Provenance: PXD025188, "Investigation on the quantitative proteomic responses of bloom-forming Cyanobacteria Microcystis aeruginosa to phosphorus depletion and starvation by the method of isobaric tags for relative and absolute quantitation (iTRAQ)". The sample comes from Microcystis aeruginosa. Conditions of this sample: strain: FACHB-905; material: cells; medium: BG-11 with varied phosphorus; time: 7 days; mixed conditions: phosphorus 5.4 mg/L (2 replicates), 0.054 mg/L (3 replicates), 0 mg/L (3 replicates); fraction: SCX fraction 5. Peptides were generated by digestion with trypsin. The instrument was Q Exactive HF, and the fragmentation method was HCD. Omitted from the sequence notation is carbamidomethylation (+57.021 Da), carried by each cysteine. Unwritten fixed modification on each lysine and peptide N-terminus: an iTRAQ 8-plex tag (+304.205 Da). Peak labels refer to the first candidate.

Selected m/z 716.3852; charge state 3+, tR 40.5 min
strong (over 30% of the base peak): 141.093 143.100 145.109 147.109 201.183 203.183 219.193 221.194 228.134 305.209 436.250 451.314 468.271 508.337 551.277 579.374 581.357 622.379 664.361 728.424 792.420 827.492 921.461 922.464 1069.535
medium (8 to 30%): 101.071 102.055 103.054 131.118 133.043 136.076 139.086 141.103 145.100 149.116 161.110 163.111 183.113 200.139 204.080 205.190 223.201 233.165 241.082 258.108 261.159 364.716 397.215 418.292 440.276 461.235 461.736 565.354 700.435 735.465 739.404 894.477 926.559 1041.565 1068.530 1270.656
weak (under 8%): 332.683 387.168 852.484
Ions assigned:
451.314 y1+ +K
508.337 y2+ +G
579.374 y3+ +A
739.404 y4+ +C
852.484 y5+ +L
436.250 b1+ +M
551.277 b2+ +D
664.361 b3+ +I
792.420 b4+ +Q
921.461 b5+ +E
1068.530 b6+ +F
101.071 Q immonium
102.055 E immonium
133.043 C(cam) immonium
305.209 tag ion
922.464 b5+ 13C
Interpretation: MDIQEFINLCAGK
P(correct): 0.99
Elemental formula: C80[13C]14H155N23[15N]2O27S2; Calculated mass: 2146.1376 Da; Mass error: -1.8 ppm; Share of listed intensity explained: 37%; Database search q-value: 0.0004; Protein match: Chromophore lyase CpcS/CpeS (cpcS, B0JHT9); Organism: Microcystis aeruginosa; Neutral mass: 2146.134 Da